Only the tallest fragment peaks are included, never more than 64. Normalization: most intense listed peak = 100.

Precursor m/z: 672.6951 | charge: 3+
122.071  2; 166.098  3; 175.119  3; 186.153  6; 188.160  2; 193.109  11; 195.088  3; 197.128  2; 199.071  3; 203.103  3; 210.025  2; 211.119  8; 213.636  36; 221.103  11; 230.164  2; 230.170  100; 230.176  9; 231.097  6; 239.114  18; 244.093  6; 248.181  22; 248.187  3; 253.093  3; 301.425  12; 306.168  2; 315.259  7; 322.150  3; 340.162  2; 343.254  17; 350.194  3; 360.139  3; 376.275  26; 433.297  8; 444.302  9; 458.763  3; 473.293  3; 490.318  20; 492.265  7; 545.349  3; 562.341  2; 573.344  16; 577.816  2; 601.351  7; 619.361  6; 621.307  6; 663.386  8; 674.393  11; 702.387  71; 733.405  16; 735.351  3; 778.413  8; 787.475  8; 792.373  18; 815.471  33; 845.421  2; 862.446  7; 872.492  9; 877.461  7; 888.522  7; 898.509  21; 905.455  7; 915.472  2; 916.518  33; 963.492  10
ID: [TMT6plex]-LTEELTHTENENK[TMT6plex]
ID confidence: 0.99
Modifications: a TMT 6/10/11-plex tag on the N-terminus and a TMT 6/10/11-plex tag on K13 | Chemical formula: C80[13C]8H144N20[15N]2O31 | Calculated mass: 2015.0577 Da | Precursor error: +2.9 ppm | Bonds covered: 12 of 12 | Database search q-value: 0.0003 | Taxon: Mus musculus | Residues the ladder does not order: none
Fragment annotation:
122.071  2 n/a; 166.098  3 n/a; 175.119  3 n/a; 186.153  6 n/a; 188.160  2 n/a; 193.109  11 n/a; 195.088  3 n/a; 197.128  2 n/a; 199.071  3 n/a; 203.103  3 int. TE-CO; 210.025  2 n/a; 211.119  8 int. TH-CO; 213.636  36 n/a; 221.103  11 int. TH-H2O; 230.164  2 n/a; 230.170  100 cleaved tag; 230.176  9 n/a; 231.097  6 int. TE; 239.114  18 int. TH; 244.093  6 int. EN; 248.181  22 n/a; 248.187  3 n/a; 253.093  3 n/a; 301.425  12 n/a; 306.168  2 n/a; 315.259  7 a1; 322.150  3 int. THT-H2O; 340.162  2 int. THT; 343.254  17 b1; 350.194  3 n/a; 360.139  3 int. TEE; 376.275  26 y1; 433.297  8 n/a; 444.302  9 b2; 458.763  3 n/a; 473.293  3 y2-NH3; 490.318  20 y2; 492.265  7 n/a; 545.349  3 a3; 562.341  2 n/a; 573.344  16 b3; 577.816  2 b8++; 601.351  7 y3-H2O; 619.361  6 y3; 621.307  6 n/a; 663.386  8 n/a; 674.393  11 a4; 702.387  71 b4; 733.405  16 y4; 735.351  3 n/a; 778.413  8 n/a; 787.475  8 a5; 792.373  18 n/a; 815.471  33 b5; 845.421  2 y5-NH3; 862.446  7 y5; 872.492  9 n/a; 877.461  7 n/a; 888.522  7 a6; 898.509  21 b6-H2O; 905.455  7 n/a; 915.472  2 n/a; 916.518  33 b6; 963.492  10 y6

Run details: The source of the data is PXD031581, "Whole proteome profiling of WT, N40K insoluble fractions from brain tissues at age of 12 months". Origin (species): Mus musculus. Conditions of this sample: run type: fraction series; material: hippocampus; time: 12 months of age; extract: RIPA-insoluble fraction (8 M urea, 2% SDS); tmt mix: wild type and N40K transgenic; fraction: 29. Protein cleavage by trypsin. Instrument = Q Exactive HF; fragmentation = HCD.